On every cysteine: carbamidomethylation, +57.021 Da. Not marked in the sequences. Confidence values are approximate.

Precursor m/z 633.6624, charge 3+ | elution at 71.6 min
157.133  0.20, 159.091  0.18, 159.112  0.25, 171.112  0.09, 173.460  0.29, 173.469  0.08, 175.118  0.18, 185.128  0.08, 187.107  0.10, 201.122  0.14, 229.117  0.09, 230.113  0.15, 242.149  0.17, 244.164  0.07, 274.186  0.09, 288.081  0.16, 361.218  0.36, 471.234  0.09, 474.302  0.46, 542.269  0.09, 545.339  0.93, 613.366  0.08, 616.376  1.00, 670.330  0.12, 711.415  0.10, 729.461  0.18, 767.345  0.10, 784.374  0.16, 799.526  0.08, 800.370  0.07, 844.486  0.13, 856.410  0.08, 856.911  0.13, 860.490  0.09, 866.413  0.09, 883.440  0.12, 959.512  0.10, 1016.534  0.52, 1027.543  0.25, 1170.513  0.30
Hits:
#1 VAWNAQNVGDDLAALSVR - 99%
Modifications: none; Mass error: +0.4 ppm; Intensity explained: 79%; Bonds covered: 15 of 17; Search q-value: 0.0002; Precursor neutral mass: 1897.965 Da
Matched peaks:
157.133  0.20 "int. LA-28", 159.091  0.18 "Imm-W", 159.112  0.25 "int. SV-28", 171.112  0.09 "b2", 173.460  0.29 "?", 173.469  0.08 "?", 175.118  0.18 "y1", 185.128  0.08 "int. LA", 187.107  0.10 "int. SV", 201.122  0.14 "int. LS", 229.117  0.09 "int. DL", 230.113  0.15 "?", 242.149  0.17 "?", 244.164  0.07 "?", 274.186  0.09 "y2", 288.081  0.16 "int. GDD", 361.218  0.36 "y3", 471.234  0.09 "b4", 474.302  0.46 "y4", 542.269  0.09 "b5", 545.339  0.93 "y5", 613.366  0.08 "?", 616.376  1.00 "y6", 670.330  0.12 "b6", 711.415  0.10 "?", 729.461  0.18 "y7", 767.345  0.10 "b7-17", 784.374  0.16 "b7", 799.526  0.08 "?", 800.370  0.07 "?", 844.486  0.13 "y8", 856.410  0.08 "?", 856.911  0.13 "?", 860.490  0.09 "?", 866.413  0.09 "b8-17", 883.440  0.12 "b8", 959.512  0.10 "y9", 1016.534  0.52 "y10", 1027.543  0.25 "?", 1170.513  0.30 "b11"

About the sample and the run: The peptides come from proteins digested with trypsin. Data were collected with HCD fragmentation on Orbitrap Fusion.